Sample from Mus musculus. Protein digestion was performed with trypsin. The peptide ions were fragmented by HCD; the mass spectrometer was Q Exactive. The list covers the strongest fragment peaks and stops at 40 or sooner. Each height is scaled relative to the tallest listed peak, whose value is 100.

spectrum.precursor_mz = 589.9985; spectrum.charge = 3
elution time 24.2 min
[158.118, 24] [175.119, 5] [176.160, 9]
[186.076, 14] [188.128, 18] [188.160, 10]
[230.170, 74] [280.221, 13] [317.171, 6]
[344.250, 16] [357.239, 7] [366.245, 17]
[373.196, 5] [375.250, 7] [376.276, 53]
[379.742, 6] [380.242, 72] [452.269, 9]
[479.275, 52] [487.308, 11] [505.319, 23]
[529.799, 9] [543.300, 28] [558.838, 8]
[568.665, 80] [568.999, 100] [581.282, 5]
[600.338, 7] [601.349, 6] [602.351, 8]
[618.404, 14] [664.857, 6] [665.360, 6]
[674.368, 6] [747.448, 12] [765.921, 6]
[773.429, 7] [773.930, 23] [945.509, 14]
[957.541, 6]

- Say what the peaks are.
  [(230.170, "whole tag"), (376.276, "y1"), (380.242, "b3^2+"), (487.308, "y2-18"), (505.319, "y2"), (568.665, "precursor-64^3+"), (568.999, "precursor-64^3+ isotope"), (618.404, "y3"), (747.448, "y4"), (945.509, "y6-64"), (957.541, "b5-64")]

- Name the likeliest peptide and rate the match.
  [TMT6plex]-K[TMT6plex]GDM[Oxidation]DELEK[TMT6plex]
Posterior probability: 99%